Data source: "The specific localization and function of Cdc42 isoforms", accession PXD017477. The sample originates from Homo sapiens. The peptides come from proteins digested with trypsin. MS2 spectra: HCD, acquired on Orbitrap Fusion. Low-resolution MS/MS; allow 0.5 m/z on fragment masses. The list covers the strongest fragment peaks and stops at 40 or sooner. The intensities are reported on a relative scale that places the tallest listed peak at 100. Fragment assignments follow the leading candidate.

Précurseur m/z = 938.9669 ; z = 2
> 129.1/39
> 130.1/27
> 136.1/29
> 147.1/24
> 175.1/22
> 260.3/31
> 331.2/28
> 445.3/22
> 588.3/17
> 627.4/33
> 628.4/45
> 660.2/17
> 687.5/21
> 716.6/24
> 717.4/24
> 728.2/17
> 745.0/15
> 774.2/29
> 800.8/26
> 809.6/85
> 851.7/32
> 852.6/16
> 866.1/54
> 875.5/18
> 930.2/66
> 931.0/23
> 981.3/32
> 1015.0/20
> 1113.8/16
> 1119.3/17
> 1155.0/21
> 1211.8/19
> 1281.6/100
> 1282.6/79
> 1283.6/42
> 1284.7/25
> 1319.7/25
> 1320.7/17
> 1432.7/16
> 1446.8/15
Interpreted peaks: y1 +K at 147.1, y2 +L at 260.3, y3 +A at 331.2, y4 +N at 445.3, y6 +EL at 687.5, y10 at 1113.8, y13++ +EMD at 745.0, b11 at 1319.7, b12 +L at 1432.7, b13++ +N at 774.2, b15++ +AL at 866.1, y1-H2O at 129.1, y14++ or b14++ at 809.6, parent-H2O++ at 930.2, b11 M+1 at 1320.7
Possible identities:
1) MKEEMDRAQAELNALK, probability 99%
Chemical formula: C77H133N23O27S2; Calculated monoisotopic mass: 1875.9183 Da; Mass error: +0.5 ppm; Intensity explained: 40%; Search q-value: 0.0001; Observed mass: 1875.919 Da; Order not fixed by the main ion series: M1-E3, E4-D6, R7-A10